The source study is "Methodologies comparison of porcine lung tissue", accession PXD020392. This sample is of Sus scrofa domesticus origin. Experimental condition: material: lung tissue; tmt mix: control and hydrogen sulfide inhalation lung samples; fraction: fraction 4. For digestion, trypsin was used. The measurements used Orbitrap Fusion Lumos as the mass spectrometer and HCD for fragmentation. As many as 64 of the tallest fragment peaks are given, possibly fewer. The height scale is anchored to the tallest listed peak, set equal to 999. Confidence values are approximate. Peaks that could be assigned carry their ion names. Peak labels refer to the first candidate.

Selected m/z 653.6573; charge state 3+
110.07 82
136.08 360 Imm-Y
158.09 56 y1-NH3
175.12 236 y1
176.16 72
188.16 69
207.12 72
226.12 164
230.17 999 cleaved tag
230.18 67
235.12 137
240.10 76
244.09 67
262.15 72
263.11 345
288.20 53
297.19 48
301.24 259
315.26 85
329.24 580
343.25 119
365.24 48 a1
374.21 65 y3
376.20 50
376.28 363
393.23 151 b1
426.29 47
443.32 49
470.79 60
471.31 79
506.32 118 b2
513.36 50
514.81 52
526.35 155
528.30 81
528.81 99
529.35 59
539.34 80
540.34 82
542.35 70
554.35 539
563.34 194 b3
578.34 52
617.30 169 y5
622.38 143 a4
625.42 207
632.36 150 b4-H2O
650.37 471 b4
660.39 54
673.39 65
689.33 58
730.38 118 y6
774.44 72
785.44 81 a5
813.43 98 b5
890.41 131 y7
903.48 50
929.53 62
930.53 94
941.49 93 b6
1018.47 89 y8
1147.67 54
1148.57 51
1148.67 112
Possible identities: {"[TMT6plex]-YIGSYQQC[Carbamidomethyl]INEAQR": "secure"}
Elemental formula: C81[13C]4H132N23[15N]O27S; Backbone bonds with an ion: 11 of 13; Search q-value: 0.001; Cleavage: one end was not made by the enzyme; Order not shown by the fragments: N10-E11, A12-Q13